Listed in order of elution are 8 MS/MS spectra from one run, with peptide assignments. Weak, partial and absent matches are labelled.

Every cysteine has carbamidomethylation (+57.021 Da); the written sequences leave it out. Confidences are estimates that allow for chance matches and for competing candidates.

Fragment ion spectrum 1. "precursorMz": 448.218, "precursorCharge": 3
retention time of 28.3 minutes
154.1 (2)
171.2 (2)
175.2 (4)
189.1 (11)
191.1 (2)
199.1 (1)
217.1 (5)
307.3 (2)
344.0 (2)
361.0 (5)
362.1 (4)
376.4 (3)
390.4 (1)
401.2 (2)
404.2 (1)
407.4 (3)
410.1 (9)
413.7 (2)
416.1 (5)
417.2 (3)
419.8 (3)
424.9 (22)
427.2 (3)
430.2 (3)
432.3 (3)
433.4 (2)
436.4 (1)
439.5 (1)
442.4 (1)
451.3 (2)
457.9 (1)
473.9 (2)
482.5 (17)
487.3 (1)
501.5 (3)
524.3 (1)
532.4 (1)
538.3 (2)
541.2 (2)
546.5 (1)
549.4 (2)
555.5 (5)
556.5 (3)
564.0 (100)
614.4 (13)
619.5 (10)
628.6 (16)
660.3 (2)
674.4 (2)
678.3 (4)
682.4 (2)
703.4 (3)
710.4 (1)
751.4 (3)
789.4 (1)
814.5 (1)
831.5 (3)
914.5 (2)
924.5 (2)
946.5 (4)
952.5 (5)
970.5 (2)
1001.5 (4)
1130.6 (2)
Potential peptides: {"SEYDQFRLER": "98%"}
Formula: C58H87N17O20
Monoisotopic mass: 1341.6313 Da
Share of listed intensity explained: 59%
Bonds covered: 6 of 9
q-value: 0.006
Fragment matches:
154.1 (2) (unassigned)
171.2 (2) (unassigned)
175.2 (4) (y1)
189.1 (11) (a2)
191.1 (2) (unassigned)
199.1 (1) (unassigned)
217.1 (5) (b2)
307.3 (2) (unassigned)
344.0 (2) (unassigned)
361.0 (5) (y5++)
362.1 (4) (unassigned)
376.4 (3) (unassigned)
390.4 (1) (unassigned)
401.2 (2) (unassigned)
404.2 (1) (unassigned)
407.4 (3) (unassigned)
410.1 (9) (unassigned)
413.7 (2) (unassigned)
416.1 (5) (unassigned)
417.2 (3) (unassigned)
419.8 (3) (unassigned)
424.9 (22) (y6++)
427.2 (3) (unassigned)
430.2 (3) (unassigned)
432.3 (3) (unassigned)
433.4 (2) (unassigned)
436.4 (1) (unassigned)
439.5 (1) (unassigned)
442.4 (1) (unassigned)
451.3 (2) (unassigned)
457.9 (1) (unassigned)
473.9 (2) (unassigned)
482.5 (17) (y7++)
487.3 (1) (unassigned)
501.5 (3) (unassigned)
524.3 (1) (unassigned)
532.4 (1) (unassigned)
538.3 (2) (unassigned)
541.2 (2) (unassigned)
546.5 (1) (unassigned)
549.4 (2) (unassigned)
555.5 (5) (unassigned)
556.5 (3) (unassigned)
564.0 (100) (y8++)
614.4 (13) (unassigned)
619.5 (10) (y9-H2O++)
628.6 (16) (y9++)
660.3 (2) (unassigned)
674.4 (2) (unassigned)
678.3 (4) (unassigned)
682.4 (2) (unassigned)
703.4 (3) (y5-NH3)
710.4 (1) (unassigned)
751.4 (3) (unassigned)
789.4 (1) (unassigned)
814.5 (1) (unassigned)
831.5 (3) (y6-NH3)
914.5 (2) (unassigned)
924.5 (2) (unassigned)
946.5 (4) (y7-NH3)
952.5 (5) (unassigned)
970.5 (2) (unassigned)
1001.5 (4) (unassigned)
1130.6 (2) (unassigned)

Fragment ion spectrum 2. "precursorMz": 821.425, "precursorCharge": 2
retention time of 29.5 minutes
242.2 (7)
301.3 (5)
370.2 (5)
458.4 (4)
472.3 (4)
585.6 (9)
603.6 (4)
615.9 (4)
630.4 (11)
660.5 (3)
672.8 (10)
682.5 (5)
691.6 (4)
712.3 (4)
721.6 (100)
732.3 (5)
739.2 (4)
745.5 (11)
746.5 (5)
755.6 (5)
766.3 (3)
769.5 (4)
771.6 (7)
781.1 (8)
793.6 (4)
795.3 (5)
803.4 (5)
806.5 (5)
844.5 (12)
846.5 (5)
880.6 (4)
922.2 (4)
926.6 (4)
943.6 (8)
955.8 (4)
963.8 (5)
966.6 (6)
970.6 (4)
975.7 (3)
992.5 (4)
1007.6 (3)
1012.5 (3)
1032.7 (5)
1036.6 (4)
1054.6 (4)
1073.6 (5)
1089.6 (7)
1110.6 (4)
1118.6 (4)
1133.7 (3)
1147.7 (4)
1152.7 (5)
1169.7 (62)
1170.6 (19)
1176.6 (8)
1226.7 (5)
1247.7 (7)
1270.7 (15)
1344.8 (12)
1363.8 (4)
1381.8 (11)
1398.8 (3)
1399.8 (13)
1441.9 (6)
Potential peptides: {"SIPPASGGEVSGLSVER": "99%"}
Formula: C69H116N20O26
Monoisotopic mass: 1640.8370 Da
Share of listed intensity explained: 35%
Bonds covered: 11 of 16
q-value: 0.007
Fragment matches:
242.2 (7) (unassigned)
301.3 (5) (unassigned)
370.2 (5) (unassigned)
458.4 (4) (unassigned)
472.3 (4) (y4-H2O)
585.6 (9) (y5-H2O)
603.6 (4) (y5)
615.9 (4) (unassigned)
630.4 (11) (unassigned)
660.5 (3) (y6)
672.8 (10) (y14++)
682.5 (5) (unassigned)
691.6 (4) (unassigned)
712.3 (4) (unassigned)
721.6 (100) (y15++)
732.3 (5) (unassigned)
739.2 (4) (unassigned)
745.5 (11) (unassigned)
746.5 (5) (unassigned)
755.6 (5) (unassigned)
766.3 (3) (unassigned)
769.5 (4) (unassigned)
771.6 (7) (unassigned)
781.1 (8) (unassigned)
793.6 (4) (unassigned)
795.3 (5) (unassigned)
803.4 (5) (unassigned)
806.5 (5) (unassigned)
844.5 (12) (unassigned)
846.5 (5) (y8)
880.6 (4) (unassigned)
922.2 (4) (unassigned)
926.6 (4) (unassigned)
943.6 (8) (unassigned)
955.8 (4) (unassigned)
963.8 (5) (unassigned)
966.6 (6) (unassigned)
970.6 (4) (unassigned)
975.7 (3) (y9)
992.5 (4) (unassigned)
1007.6 (3) (unassigned)
1012.5 (3) (unassigned)
1032.7 (5) (y10)
1036.6 (4) (unassigned)
1054.6 (4) (unassigned)
1073.6 (5) (unassigned)
1089.6 (7) (y11)
1110.6 (4) (unassigned)
1118.6 (4) (unassigned)
1133.7 (3) (unassigned)
1147.7 (4) (unassigned)
1152.7 (5) (b13)
1169.7 (62) (unassigned)
1170.6 (19) (unassigned)
1176.6 (8) (y12)
1226.7 (5) (unassigned)
1247.7 (7) (y13)
1270.7 (15) (unassigned)
1344.8 (12) (y14)
1363.8 (4) (unassigned)
1381.8 (11) (unassigned)
1398.8 (3) (unassigned)
1399.8 (13) (unassigned)
1441.9 (6) (y15)

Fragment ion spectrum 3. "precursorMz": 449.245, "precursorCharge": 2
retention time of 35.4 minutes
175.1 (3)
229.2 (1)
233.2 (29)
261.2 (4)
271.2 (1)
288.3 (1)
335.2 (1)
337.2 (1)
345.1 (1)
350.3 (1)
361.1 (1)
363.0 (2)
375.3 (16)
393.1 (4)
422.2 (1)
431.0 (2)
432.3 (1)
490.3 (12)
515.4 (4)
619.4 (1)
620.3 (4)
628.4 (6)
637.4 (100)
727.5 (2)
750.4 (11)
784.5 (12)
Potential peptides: {"FIFDSLR": "98%"}
Formula: C43H64N10O11
Monoisotopic mass: 896.4756 Da
Share of listed intensity explained: 81%
Bonds covered: 6 of 6
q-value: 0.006
Fragment matches:
175.1 (3) (y1)
229.2 (1) (unassigned)
233.2 (29) (a2)
261.2 (4) (b2)
271.2 (1) (unassigned)
288.3 (1) (y2)
335.2 (1) (unassigned)
337.2 (1) (unassigned)
345.1 (1) (unassigned)
350.3 (1) (unassigned)
361.1 (1) (unassigned)
363.0 (2) (unassigned)
375.3 (16) (y3)
393.1 (4) (unassigned)
422.2 (1) (unassigned)
431.0 (2) (unassigned)
432.3 (1) (unassigned)
490.3 (12) (y4)
515.4 (4) (unassigned)
619.4 (1) (unassigned)
620.3 (4) (y5-NH3)
628.4 (6) (unassigned)
637.4 (100) (y5)
727.5 (2) (unassigned)
750.4 (11) (y6)
784.5 (12) (unassigned)

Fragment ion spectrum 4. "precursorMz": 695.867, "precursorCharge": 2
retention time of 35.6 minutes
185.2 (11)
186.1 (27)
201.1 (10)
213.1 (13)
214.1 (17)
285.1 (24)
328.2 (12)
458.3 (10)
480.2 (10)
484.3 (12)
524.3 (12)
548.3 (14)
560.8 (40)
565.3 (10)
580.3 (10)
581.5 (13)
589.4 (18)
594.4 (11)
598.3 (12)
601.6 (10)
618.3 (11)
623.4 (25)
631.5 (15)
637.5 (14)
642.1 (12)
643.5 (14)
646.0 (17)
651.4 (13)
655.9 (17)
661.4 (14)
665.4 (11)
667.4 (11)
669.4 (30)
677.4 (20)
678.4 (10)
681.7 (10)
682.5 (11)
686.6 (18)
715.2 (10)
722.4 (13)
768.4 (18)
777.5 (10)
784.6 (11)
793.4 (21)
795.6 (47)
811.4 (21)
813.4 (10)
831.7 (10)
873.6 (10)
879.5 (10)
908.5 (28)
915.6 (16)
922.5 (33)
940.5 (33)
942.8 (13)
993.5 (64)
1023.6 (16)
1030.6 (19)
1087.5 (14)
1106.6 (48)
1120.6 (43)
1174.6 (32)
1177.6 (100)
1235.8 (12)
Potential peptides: {"NVALAEAVFEAEK": "85%", "something else": "15%"}
Formula: C62H99N15O21
Monoisotopic mass: 1389.7140 Da
Share of listed intensity explained: 40%
Bonds covered: 8 of 12
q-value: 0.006
Fragment matches:
185.2 (11) (unassigned)
186.1 (27) (a2)
201.1 (10) (unassigned)
213.1 (13) (unassigned)
214.1 (17) (b2)
285.1 (24) (b3)
328.2 (12) (unassigned)
458.3 (10) (unassigned)
480.2 (10) (unassigned)
484.3 (12) (unassigned)
524.3 (12) (unassigned)
548.3 (14) (unassigned)
560.8 (40) (unassigned)
565.3 (10) (unassigned)
580.3 (10) (b6-H2O)
581.5 (13) (unassigned)
589.4 (18) (y11++)
594.4 (11) (unassigned)
598.3 (12) (b6)
601.6 (10) (unassigned)
618.3 (11) (unassigned)
623.4 (25) (y5)
631.5 (15) (unassigned)
637.5 (14) (unassigned)
642.1 (12) (unassigned)
643.5 (14) (unassigned)
646.0 (17) (unassigned)
651.4 (13) (b7-H2O)
655.9 (17) (unassigned)
661.4 (14) (unassigned)
665.4 (11) (unassigned)
667.4 (11) (unassigned)
669.4 (30) (b7)
677.4 (20) (unassigned)
678.4 (10) (unassigned)
681.7 (10) (unassigned)
682.5 (11) (unassigned)
686.6 (18) (unassigned)
715.2 (10) (unassigned)
722.4 (13) (y6)
768.4 (18) (b8)
777.5 (10) (unassigned)
784.6 (11) (unassigned)
793.4 (21) (y7)
795.6 (47) (unassigned)
811.4 (21) (unassigned)
813.4 (10) (unassigned)
831.7 (10) (unassigned)
873.6 (10) (unassigned)
879.5 (10) (unassigned)
908.5 (28) (unassigned)
915.6 (16) (b9)
922.5 (33) (y8)
940.5 (33) (unassigned)
942.8 (13) (unassigned)
993.5 (64) (y9)
1023.6 (16) (unassigned)
1030.6 (19) (unassigned)
1087.5 (14) (unassigned)
1106.6 (48) (y10)
1120.6 (43) (unassigned)
1174.6 (32) (unassigned)
1177.6 (100) (y11)
1235.8 (12) (unassigned)

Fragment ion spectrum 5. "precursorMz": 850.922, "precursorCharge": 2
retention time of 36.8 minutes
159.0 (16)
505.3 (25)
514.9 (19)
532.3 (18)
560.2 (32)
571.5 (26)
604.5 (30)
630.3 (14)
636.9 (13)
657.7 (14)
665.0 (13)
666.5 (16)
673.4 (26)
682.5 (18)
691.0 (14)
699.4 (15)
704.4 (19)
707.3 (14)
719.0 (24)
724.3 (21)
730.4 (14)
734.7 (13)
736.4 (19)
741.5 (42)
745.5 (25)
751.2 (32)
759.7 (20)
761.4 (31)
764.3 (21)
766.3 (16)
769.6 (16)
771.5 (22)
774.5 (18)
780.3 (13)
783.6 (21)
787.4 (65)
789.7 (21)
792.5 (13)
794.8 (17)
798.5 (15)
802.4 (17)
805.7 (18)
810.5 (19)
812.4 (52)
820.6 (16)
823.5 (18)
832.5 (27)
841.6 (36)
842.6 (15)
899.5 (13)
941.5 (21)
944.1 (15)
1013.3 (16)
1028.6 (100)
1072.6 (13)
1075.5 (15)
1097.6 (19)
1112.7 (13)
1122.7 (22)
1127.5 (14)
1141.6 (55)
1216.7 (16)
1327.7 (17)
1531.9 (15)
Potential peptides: none found

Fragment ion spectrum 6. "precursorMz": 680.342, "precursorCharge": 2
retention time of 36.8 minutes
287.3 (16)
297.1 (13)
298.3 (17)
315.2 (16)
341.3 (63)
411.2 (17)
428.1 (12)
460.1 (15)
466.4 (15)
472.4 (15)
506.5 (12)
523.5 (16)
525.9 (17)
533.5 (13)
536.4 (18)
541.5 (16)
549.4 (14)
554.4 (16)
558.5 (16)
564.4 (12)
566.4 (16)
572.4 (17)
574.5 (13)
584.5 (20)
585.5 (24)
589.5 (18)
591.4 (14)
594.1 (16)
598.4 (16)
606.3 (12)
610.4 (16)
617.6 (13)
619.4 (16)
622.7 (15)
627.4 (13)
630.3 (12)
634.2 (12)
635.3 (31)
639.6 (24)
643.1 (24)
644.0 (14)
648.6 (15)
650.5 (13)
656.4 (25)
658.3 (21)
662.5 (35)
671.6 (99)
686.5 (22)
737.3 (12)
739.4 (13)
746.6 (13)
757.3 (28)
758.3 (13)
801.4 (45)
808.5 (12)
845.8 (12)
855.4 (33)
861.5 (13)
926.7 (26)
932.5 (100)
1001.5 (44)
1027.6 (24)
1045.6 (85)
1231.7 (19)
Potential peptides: {"QWIMDTPFPPK": "99%"}
Formula: C65H94N14O16S
Monoisotopic mass: 1358.6693 Da
Share of listed intensity explained: 49%
Bonds covered: 7 of 10
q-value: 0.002
Fragment matches:
287.3 (16) (a2)
297.1 (13) (b2-H2O)
298.3 (17) (b2-NH3)
315.2 (16) (b2)
341.3 (63) (y3)
411.2 (17) (b3-NH3)
428.1 (12) (unassigned)
460.1 (15) (unassigned)
466.4 (15) (unassigned)
472.4 (15) (unassigned)
506.5 (12) (unassigned)
523.5 (16) (y9++)
525.9 (17) (unassigned)
533.5 (13) (unassigned)
536.4 (18) (unassigned)
541.5 (16) (unassigned)
549.4 (14) (unassigned)
554.4 (16) (unassigned)
558.5 (16) (unassigned)
564.4 (12) (unassigned)
566.4 (16) (unassigned)
572.4 (17) (unassigned)
574.5 (13) (unassigned)
584.5 (20) (unassigned)
585.5 (24) (y5)
589.5 (18) (unassigned)
591.4 (14) (unassigned)
594.1 (16) (unassigned)
598.4 (16) (unassigned)
606.3 (12) (unassigned)
610.4 (16) (unassigned)
617.6 (13) (unassigned)
619.4 (16) (unassigned)
622.7 (15) (unassigned)
627.4 (13) (unassigned)
630.3 (12) (unassigned)
634.2 (12) (unassigned)
635.3 (31) (unassigned)
639.6 (24) (unassigned)
643.1 (24) (unassigned)
644.0 (14) (unassigned)
648.6 (15) (unassigned)
650.5 (13) (unassigned)
656.4 (25) (b5-H2O)
658.3 (21) (unassigned)
662.5 (35) (unassigned)
671.6 (99) (p-H2O++)
686.5 (22) (y6)
737.3 (12) (unassigned)
739.4 (13) (unassigned)
746.6 (13) (unassigned)
757.3 (28) (b6-H2O)
758.3 (13) (unassigned)
801.4 (45) (y7)
808.5 (12) (unassigned)
845.8 (12) (unassigned)
855.4 (33) (b7-NH3)
861.5 (13) (unassigned)
926.7 (26) (unassigned)
932.5 (100) (y8)
1001.5 (44) (b8-H2O)
1027.6 (24) (y9-H2O)
1045.6 (85) (y9)
1231.7 (19) (y10)

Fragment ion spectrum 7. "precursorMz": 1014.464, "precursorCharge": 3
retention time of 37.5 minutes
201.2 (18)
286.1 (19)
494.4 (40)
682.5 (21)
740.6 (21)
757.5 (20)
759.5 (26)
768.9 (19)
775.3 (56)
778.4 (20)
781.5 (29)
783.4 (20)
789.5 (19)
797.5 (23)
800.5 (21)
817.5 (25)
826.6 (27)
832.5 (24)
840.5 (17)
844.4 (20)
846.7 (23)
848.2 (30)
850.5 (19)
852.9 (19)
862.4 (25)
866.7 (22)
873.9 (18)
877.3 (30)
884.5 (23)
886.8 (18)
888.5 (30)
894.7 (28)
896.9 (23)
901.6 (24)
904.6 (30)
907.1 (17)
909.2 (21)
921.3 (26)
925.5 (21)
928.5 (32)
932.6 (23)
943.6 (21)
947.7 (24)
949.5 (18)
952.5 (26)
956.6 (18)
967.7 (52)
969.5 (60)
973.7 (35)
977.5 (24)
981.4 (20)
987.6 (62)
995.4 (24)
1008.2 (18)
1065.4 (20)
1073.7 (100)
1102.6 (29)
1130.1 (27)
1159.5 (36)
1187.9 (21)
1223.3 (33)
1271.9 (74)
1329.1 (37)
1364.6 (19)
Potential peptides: {"DLGVDPADLPDGLAGGVDFDDPDGTRDGNR": "99%"}
Formula: C126H193N37O51
Monoisotopic mass: 3040.3646 Da
Share of listed intensity explained: 39%
Bonds covered: 13 of 29
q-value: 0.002
Fragment matches:
201.2 (18) (a2)
286.1 (19) (b3)
494.4 (40) (y9++)
682.5 (21) (unassigned)
740.6 (21) (y13++)
757.5 (20) (y7-H2O)
759.5 (26) (unassigned)
768.9 (19) (unassigned)
775.3 (56) (y7)
778.4 (20) (unassigned)
781.5 (29) (unassigned)
783.4 (20) (b8)
789.5 (19) (unassigned)
797.5 (23) (unassigned)
800.5 (21) (unassigned)
817.5 (25) (unassigned)
826.6 (27) (unassigned)
832.5 (24) (unassigned)
840.5 (17) (unassigned)
844.4 (20) (unassigned)
846.7 (23) (unassigned)
848.2 (30) (y25+++)
850.5 (19) (unassigned)
852.9 (19) (unassigned)
862.4 (25) (unassigned)
866.7 (22) (unassigned)
873.9 (18) (unassigned)
877.3 (30) (unassigned)
884.5 (23) (unassigned)
886.8 (18) (y26+++)
888.5 (30) (unassigned)
894.7 (28) (unassigned)
896.9 (23) (unassigned)
901.6 (24) (unassigned)
904.6 (30) (unassigned)
907.1 (17) (unassigned)
909.2 (21) (unassigned)
921.3 (26) (unassigned)
925.5 (21) (unassigned)
928.5 (32) (unassigned)
932.6 (23) (unassigned)
943.6 (21) (unassigned)
947.7 (24) (unassigned)
949.5 (18) (unassigned)
952.5 (26) (unassigned)
956.6 (18) (unassigned)
967.7 (52) (y19++)
969.5 (60) (unassigned)
973.7 (35) (unassigned)
977.5 (24) (unassigned)
981.4 (20) (unassigned)
987.6 (62) (y9)
995.4 (24) (unassigned)
1008.2 (18) (unassigned)
1065.4 (20) (unassigned)
1073.7 (100) (y21++)
1102.6 (29) (y10)
1130.1 (27) (y22++)
1159.5 (36) (unassigned)
1187.9 (21) (y23++)
1223.3 (33) (y24++)
1271.9 (74) (y25++)
1329.1 (37) (y26++)
1364.6 (19) (y12)

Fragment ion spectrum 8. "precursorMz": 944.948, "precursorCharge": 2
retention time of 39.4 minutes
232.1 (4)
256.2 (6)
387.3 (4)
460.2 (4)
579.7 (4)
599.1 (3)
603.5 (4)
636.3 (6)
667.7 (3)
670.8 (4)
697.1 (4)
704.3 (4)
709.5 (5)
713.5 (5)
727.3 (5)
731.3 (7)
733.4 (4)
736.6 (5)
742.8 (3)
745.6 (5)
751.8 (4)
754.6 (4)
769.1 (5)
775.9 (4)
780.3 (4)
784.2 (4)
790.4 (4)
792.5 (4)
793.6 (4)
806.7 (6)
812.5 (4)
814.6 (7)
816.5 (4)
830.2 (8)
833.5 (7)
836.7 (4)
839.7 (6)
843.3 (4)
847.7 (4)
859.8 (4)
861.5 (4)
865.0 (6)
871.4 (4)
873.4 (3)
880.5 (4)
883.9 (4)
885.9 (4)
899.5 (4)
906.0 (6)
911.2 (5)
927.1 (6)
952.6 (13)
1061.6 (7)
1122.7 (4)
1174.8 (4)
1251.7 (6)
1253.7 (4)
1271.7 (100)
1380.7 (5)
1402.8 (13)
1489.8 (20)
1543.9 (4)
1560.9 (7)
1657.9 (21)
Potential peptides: {"ACPASMPIDLTEIEWR": "98%"}
Formula: C82H129N21O26S2
Monoisotopic mass: 1887.8859 Da
Share of listed intensity explained: 46%
Bonds covered: 9 of 15
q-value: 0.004
Fragment matches:
232.1 (4) (b2)
256.2 (6) (unassigned)
387.3 (4) (unassigned)
460.2 (4) (unassigned)
579.7 (4) (unassigned)
599.1 (3) (unassigned)
603.5 (4) (y4)
636.3 (6) (unassigned)
667.7 (3) (unassigned)
670.8 (4) (unassigned)
697.1 (4) (unassigned)
704.3 (4) (unassigned)
709.5 (5) (unassigned)
713.5 (5) (unassigned)
727.3 (5) (unassigned)
731.3 (7) (unassigned)
733.4 (4) (unassigned)
736.6 (5) (unassigned)
742.8 (3) (unassigned)
745.6 (5) (y12++)
751.8 (4) (unassigned)
754.6 (4) (unassigned)
769.1 (5) (unassigned)
775.9 (4) (unassigned)
780.3 (4) (unassigned)
784.2 (4) (unassigned)
790.4 (4) (unassigned)
792.5 (4) (unassigned)
793.6 (4) (unassigned)
806.7 (6) (unassigned)
812.5 (4) (unassigned)
814.6 (7) (unassigned)
816.5 (4) (y6-NH3)
830.2 (8) (unassigned)
833.5 (7) (y6)
836.7 (4) (unassigned)
839.7 (6) (unassigned)
843.3 (4) (unassigned)
847.7 (4) (unassigned)
859.8 (4) (unassigned)
861.5 (4) (unassigned)
865.0 (6) (unassigned)
871.4 (4) (unassigned)
873.4 (3) (unassigned)
880.5 (4) (unassigned)
883.9 (4) (unassigned)
885.9 (4) (unassigned)
899.5 (4) (unassigned)
906.0 (6) (unassigned)
911.2 (5) (unassigned)
927.1 (6) (unassigned)
952.6 (13) (unassigned)
1061.6 (7) (y8)
1122.7 (4) (unassigned)
1174.8 (4) (y9)
1251.7 (6) (unassigned)
1253.7 (4) (y10-H2O)
1271.7 (100) (y10)
1380.7 (5) (unassigned)
1402.8 (13) (y11)
1489.8 (20) (y12)
1543.9 (4) (y13-NH3)
1560.9 (7) (y13)
1657.9 (21) (y14)

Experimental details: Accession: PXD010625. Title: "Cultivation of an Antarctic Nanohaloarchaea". The sample: run type: fraction series; organism: Candidatus Nanohaloarchaeum antarcticus with Halorubrum lacusprofundi (enrichment co-culture); material: cells (whole cell protein extract); extract: SDS-PAGE gel slice, in-gel trypsin digest; fraction: gel slice 95-175 kDa. The sample was digested using trypsin. Tandem mass spectra were obtained on Orbitrap Fusion Lumos. The fragment scans are low resolution (about ±0.5 m/z).